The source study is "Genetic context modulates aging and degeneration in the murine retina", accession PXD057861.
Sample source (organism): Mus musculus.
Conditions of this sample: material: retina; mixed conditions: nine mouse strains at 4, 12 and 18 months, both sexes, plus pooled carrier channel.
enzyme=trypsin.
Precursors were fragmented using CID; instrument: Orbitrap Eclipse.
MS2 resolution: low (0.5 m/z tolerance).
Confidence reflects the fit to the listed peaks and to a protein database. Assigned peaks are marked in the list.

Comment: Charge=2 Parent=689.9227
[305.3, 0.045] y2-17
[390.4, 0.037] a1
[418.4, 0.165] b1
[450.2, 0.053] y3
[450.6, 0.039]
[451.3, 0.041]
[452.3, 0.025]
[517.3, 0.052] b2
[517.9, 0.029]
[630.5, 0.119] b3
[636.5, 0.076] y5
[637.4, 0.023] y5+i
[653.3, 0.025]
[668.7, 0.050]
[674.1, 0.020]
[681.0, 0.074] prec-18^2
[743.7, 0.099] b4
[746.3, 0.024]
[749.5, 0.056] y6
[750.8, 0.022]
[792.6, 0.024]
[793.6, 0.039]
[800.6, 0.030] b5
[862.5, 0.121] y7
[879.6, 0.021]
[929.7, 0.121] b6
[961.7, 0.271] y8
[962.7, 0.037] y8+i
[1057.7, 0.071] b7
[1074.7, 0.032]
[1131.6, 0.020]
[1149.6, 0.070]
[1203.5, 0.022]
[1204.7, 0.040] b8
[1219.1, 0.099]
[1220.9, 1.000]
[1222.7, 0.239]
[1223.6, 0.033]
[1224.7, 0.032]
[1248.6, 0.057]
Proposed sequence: [TMTpro]-LVLLGEQFR 99%
Formula: C58[13C]7H108N14[15N]2O16
Monoisotopic mass: 1377.8305 Da
Intensity explained: 43%
Backbone bonds with an ion: 8 of 8
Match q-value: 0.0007
From protein: Guanylate cyclase soluble subunit beta-1 (Gucy1b1, O54865)
Protein positions: 352-360
Protein's organism: Mus musculus